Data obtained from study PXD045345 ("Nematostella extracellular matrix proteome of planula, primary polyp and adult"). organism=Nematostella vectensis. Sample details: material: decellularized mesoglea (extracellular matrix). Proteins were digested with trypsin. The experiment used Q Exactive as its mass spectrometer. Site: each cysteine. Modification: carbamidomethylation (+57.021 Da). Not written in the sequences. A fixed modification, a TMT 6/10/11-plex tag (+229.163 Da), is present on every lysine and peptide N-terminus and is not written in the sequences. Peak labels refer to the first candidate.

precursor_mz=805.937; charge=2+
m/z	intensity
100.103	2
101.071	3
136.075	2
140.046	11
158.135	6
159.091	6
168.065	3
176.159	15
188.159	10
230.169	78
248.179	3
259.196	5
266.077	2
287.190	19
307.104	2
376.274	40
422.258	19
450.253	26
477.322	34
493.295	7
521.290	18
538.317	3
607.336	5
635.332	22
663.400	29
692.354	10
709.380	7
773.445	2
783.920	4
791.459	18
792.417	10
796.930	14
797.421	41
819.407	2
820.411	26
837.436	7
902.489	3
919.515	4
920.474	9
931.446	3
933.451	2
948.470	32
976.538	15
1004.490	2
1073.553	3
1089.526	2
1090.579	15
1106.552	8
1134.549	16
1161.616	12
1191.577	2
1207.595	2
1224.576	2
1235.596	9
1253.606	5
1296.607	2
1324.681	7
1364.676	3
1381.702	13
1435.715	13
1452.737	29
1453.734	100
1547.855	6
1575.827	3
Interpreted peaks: 376.274 [y1+ +K], 477.322 [y2+ +T], 663.400 [y3+ +W], 791.459 [y4+ +Q], 919.515 [y5+ +Q], 976.538 [y6+ +G], 1090.579 [y7+ +N], 1161.616 [y8+ +A], 1324.681 [y9+ +Y], 287.190 [b1+ +G], 450.253 [b2+ +Y], 521.290 [b3+ +A], 635.332 [b4+ +N], 692.354 [b5+ +G], 820.411 [b6+ +Q], 948.470 [b7+ +Q], 1134.549 [b8+ +W], 1235.596 [b9+ +T], 773.445 [y4-H2O+], 902.489 [y5-NH3+], 1073.553 [y7-NH3+], 931.446 [b7-NH3+], 259.196 [a1+], 422.258 [a2+], 493.295 [a3+], 607.336 [a4+], 792.417 [a6+], 920.474 [a7+], 1106.552 [a8+], 1207.595 [a9+], 796.930 [p-H2O++], 797.421 [p-NH3++], 101.071 [Q immonium], 136.075 [Y immonium], 159.091 [W immonium], 230.169 [whole tag]
Assignment: GYANGQQWTK (prob. 99%)
Modifications: only the fixed ones
Calculated mass: 1609.8618 Da
Intensity explained: 69%
Bonds covered: 9 of 9
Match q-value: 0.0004
From protein: VWFC domain-containing protein (NEMVEDRAFT_v1g244261, A7SC95)
Organism: Nematostella vectensis
Neutral mass: 1609.859 Da
Order not fixed by the main ion series: none